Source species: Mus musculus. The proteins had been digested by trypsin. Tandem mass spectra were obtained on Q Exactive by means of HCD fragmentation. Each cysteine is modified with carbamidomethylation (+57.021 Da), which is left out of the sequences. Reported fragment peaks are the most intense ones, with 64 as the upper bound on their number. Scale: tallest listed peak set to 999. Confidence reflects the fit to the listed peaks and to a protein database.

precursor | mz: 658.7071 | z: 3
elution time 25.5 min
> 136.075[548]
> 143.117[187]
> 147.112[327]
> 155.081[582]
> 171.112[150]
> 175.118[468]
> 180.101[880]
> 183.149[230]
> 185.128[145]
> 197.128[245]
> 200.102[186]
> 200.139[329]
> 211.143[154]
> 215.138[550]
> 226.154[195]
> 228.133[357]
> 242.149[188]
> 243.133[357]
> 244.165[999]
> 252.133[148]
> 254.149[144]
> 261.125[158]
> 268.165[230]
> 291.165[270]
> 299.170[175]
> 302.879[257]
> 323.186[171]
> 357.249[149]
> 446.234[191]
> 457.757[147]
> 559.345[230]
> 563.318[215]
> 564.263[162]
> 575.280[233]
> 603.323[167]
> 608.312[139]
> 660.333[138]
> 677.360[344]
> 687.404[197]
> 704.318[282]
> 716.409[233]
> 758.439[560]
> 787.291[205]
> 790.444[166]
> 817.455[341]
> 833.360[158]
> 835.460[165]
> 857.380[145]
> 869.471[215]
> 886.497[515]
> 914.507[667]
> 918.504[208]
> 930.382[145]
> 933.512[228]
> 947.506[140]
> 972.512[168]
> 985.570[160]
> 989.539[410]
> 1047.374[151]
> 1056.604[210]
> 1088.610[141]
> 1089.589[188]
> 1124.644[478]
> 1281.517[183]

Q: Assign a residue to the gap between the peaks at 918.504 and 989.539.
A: The spacing comes out at 71.035. That corresponds to alanine (A), residue mass 71.037.

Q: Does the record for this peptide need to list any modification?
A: No, there is none to report.

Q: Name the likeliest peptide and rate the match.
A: GPPPTLNLQAVQAQTTLPK - 0.99

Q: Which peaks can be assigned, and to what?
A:
147.112 → y1
155.081 → b2
226.154 → y2-H2O
244.165 → y2
252.133 → b3
299.170 → int. QAV
357.249 → y3
559.345 → y5
563.318 → b6
660.333 → b7-NH3
677.360 → b7
687.404 → y6
758.439 → y7
790.444 → b8
869.471 → y8-NH3
886.497 → y8
918.504 → b9
972.512 → b10-NH3
985.570 → y9
989.539 → b10
1056.604 → y10
1088.610 → b11